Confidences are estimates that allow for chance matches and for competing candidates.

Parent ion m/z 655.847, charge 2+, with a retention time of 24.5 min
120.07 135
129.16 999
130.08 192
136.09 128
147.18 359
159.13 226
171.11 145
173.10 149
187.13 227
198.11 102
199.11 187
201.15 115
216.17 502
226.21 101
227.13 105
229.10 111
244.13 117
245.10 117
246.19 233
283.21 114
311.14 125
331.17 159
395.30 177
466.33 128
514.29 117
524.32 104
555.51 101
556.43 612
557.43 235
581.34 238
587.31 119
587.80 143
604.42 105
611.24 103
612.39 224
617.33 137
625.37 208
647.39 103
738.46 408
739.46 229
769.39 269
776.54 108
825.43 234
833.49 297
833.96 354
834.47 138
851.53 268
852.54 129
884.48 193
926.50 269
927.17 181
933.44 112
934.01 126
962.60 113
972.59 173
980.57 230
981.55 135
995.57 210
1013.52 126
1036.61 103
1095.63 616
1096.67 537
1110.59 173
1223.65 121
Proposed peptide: SKDEILTEFTK 0.99
Monoisotopic mass: 1309.6765 Da; Bond coverage: 9 of 10; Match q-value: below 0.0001; Protein match: Histidine--tRNA ligase (Nmar_0236, A9A304); Location: 192-202
Fragment annotation: 120.07 (Imm-F); 129.16 (y1-H2O+); 147.18 (y1+); 198.11 (b2-H2O+); 199.11 (b2-NH3+); 216.17 (b2+); 331.17 (b3+); 395.30 (y3+); 524.32 (y4+); 612.39 (y10++); 625.37 (y5+); 738.46 (y6+); 739.46 (y6+ isotope); 769.39 (b7-H2O+); 833.49 (y7-H2O+); 851.53 (y7+); 852.54 (y7+ isotope); 962.60 (y8-H2O+); 980.57 (y8+); 981.55 (y8+ isotope); 1095.63 (y9+); 1096.67 (y9+ isotope); 1223.65 (y10+)

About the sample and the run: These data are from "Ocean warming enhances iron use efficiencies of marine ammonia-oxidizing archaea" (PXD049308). Organism: Nitrosopumilus maritimus SCM1. The sample: strain: SCM1; material: whole cells; medium: trace metal clean medium with 1 mM ammonia. Digestion was done with trypsin. Acquired on Orbitrap Fusion. MS2 resolution: low (0.5 m/z tolerance).